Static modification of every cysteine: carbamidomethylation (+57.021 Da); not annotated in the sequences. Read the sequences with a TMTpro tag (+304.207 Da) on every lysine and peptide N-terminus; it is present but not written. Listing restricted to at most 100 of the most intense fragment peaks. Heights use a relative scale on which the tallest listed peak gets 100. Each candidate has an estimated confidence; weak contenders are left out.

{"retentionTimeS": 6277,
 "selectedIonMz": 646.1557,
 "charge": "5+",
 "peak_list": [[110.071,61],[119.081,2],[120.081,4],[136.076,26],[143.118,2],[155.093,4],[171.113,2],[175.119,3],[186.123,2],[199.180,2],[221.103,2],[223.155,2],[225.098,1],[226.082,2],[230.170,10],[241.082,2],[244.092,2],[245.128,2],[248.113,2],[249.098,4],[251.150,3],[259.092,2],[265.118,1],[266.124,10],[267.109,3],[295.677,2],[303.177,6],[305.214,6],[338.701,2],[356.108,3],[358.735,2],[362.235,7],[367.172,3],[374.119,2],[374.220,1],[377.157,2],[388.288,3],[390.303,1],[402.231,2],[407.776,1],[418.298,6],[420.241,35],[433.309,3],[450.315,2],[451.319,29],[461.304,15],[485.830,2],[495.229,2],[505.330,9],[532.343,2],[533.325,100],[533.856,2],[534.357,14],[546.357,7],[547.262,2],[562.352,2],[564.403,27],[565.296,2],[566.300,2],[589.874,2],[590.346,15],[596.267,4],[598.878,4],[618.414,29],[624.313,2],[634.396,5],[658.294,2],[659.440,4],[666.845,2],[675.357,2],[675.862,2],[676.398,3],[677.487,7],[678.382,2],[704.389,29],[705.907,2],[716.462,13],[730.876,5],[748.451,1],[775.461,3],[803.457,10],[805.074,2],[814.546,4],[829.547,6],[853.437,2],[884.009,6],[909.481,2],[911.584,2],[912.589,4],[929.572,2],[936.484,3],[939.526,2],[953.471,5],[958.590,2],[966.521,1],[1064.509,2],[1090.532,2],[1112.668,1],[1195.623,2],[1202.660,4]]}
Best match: GVENVYTQHQPFLHETLDHLIK
Assignment confidence: 0.99
Lower-ranked matches: -
Calculated monoisotopic mass: 3225.7432 Da
Explained intensity: 43%
Organism: Homo sapiens
Observed mass: 3225.742 Da
Peaks accounted for:
y1	451.319
y2	564.403
y3	677.487
y4	814.546
y4²⁺	407.776
y5	929.572
y12²⁺	884.009
b1	362.235
b2	461.304
b3	590.346
b4	704.389
b5	803.457
b6	966.521
b8	1195.623
b9²⁺	666.845
b10²⁺	730.876
b13²⁺	909.481
b18³⁺	805.074
y13-NH3²⁺	939.526
a2	433.309
a3	562.352
a4	676.398
a5	775.461
internal TQH	367.172
internal TQHQ	495.229
internal PFLHE	624.313
H immonium	110.071
F immonium	120.081
Y immonium	136.076
tag ion	305.214

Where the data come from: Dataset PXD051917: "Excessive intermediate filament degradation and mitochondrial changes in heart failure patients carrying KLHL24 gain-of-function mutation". The sample was prepared from Homo sapiens. Protein digestion was performed with trypsin. Fragmentation by HCD; spectra measured on Orbitrap Exploris 480.